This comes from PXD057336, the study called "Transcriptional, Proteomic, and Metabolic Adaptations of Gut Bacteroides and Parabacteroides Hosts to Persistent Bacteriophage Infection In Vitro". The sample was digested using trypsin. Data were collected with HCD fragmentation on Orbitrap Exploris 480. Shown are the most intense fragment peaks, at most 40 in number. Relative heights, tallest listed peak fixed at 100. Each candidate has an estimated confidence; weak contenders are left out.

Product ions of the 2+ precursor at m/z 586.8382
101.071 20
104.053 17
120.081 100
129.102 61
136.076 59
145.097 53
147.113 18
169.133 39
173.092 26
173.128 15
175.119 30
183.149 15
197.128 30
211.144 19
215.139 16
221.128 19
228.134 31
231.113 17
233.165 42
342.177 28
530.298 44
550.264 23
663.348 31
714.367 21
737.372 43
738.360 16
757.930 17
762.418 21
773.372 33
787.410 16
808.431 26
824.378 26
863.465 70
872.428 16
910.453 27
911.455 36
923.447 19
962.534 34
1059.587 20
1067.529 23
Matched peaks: {"147.113": "y1+", "550.264": "y5+", "663.348": "y6+", "762.418": "y7+", "863.465": "y8+", "962.534": "y9+", "1059.587": "y10+", "530.298": "y10++", "211.144": "b2+", "129.102": "y1-H2O+", "183.149": "a2+", "101.071": "Imm-Q", "104.053": "Imm-M"}
Call: IPVTVLGQMSK
Chance of being right: 0.99
Mods: none
Elemental formula: C52H93N13O15S
Monoisotopic mass: 1171.6635 Da
Precursor error: -1.4 ppm
Explained intensity: 32%
Cleavages seen: 7 of 10
Protein: Glycosyltransferase (DWZ32_11655, A0AB37MCQ5)
Position in protein: 50-60
Protein's organism: Bacteroides intestinalis
Measured neutral mass: 1171.662 Da
Stretches of unproven order: G7-S10